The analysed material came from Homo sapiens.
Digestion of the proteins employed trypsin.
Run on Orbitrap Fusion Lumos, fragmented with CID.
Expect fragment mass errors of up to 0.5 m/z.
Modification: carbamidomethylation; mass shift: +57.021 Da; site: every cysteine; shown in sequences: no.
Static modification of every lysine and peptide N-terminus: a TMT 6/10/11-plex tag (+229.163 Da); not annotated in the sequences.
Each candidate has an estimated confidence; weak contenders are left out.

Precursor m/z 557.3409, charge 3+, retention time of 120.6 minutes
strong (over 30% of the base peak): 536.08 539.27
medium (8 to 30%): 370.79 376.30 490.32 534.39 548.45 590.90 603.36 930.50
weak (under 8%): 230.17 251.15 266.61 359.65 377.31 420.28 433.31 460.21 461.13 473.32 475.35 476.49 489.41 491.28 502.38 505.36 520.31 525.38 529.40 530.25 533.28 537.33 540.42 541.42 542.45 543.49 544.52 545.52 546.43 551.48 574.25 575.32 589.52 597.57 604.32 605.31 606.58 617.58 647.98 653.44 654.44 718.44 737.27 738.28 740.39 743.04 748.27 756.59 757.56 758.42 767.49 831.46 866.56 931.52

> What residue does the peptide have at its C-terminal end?
Lysine (K)

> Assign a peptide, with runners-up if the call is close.
VM(+15.99)ELLVHLNK
Match confidence: 99%

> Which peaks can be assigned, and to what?
376.30 y1
490.32 y2
603.36 y3
740.39 y4
370.79 y4(2+)
420.28 y5(2+)
533.28 y7(2+)
605.31 b3
718.44 b4
831.46 b5
930.50 b6
534.39 b7(2+)
590.90 b8(2+)
647.98 b9(2+)
377.31 y1 M+1
491.28 y2 M+1
604.32 y3 M+1
931.52 b6 M+1

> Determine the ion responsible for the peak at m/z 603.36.
The signal at m/z 603.36 corresponds to y3, namely the last 3 residues (LNK), charge 1+.

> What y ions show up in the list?
y1, y2, y3, y4, y5 and y7.

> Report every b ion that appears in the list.
b3, b4, b5, b6, b7, b8 and b9.